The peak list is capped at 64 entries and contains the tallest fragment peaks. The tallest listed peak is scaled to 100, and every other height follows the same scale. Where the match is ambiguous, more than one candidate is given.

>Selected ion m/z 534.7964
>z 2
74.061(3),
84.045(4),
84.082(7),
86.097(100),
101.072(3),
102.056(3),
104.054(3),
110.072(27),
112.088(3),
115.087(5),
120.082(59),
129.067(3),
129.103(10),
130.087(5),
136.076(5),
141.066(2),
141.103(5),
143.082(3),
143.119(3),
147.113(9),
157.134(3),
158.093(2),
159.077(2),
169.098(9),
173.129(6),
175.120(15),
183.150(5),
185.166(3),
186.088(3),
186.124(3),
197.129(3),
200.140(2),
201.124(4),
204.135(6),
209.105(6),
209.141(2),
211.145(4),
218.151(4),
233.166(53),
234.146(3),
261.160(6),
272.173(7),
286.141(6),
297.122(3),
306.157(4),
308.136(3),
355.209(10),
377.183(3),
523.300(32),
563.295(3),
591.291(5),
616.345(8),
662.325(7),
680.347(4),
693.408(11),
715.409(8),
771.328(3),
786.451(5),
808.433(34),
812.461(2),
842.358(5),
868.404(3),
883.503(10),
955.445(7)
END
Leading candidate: FIDGLPAHAK - 0.99
Theoretical neutral mass: 1067.5764 Da
Error: +1.7 ppm
Intensity explained: 70%
Bond coverage: 6 of 9
Protein match: Gamma-aminobutyraldehyde dehydrogenase (prr2, A0ABY3Z2F9)
Neutral mass: 1067.578 Da
Marked peaks:
84.08 imm(K-17)
86.10 imm(L/I)
110.07 imm(H)
120.08 imm(F)
129.10 y1-18
130.09 y1-17
141.10 int(PA-28)
147.11 y1
169.10 int(PA)
183.15 int(LP-28)
200.14 y2-18
201.12 y2-17
209.11 int(AH)
211.15 int(LP)
218.15 y2
233.17 a2
261.16 b2
286.14 int(IDG)
306.16 int(PAH)
355.21 y3
523.30 y5
693.41 y7
808.43 y8

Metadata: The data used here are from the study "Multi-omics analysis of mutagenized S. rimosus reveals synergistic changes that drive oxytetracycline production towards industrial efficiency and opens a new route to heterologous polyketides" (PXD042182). Species sampled: Streptomyces rimosus subsp. rimosus. Sample details: material: cells. Proteins were subjected to digestion with trypsin. What were the spectra measured on? Q Exactive HF. Fragment m/z values are singly charged equivalents where a charge could be assigned, and as recorded otherwise.